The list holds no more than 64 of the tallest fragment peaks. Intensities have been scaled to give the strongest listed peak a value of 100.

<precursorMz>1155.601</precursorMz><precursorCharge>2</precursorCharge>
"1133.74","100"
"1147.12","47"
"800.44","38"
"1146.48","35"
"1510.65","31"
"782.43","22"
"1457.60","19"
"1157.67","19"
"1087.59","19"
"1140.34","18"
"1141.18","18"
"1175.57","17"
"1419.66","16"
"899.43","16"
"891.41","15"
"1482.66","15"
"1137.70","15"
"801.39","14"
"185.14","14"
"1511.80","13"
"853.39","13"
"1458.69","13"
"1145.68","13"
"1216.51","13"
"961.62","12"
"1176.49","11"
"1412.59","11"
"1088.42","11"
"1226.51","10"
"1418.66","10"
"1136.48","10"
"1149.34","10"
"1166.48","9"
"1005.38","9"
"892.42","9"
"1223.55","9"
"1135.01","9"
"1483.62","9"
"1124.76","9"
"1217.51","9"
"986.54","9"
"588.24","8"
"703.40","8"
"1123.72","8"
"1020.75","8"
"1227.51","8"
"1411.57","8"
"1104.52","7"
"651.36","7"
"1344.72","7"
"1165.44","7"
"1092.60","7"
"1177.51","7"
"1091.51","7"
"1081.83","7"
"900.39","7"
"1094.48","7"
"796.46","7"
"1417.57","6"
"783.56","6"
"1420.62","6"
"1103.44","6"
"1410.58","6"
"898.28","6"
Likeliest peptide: not identified
Neutral mass: 2309.187 Da

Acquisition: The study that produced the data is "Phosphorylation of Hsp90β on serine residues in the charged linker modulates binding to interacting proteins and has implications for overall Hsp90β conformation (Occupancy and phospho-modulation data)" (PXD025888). The sample was prepared from Homo sapiens. Instrument: Orbitrap Fusion. Fragment m/z values are accurate only to about 0.5.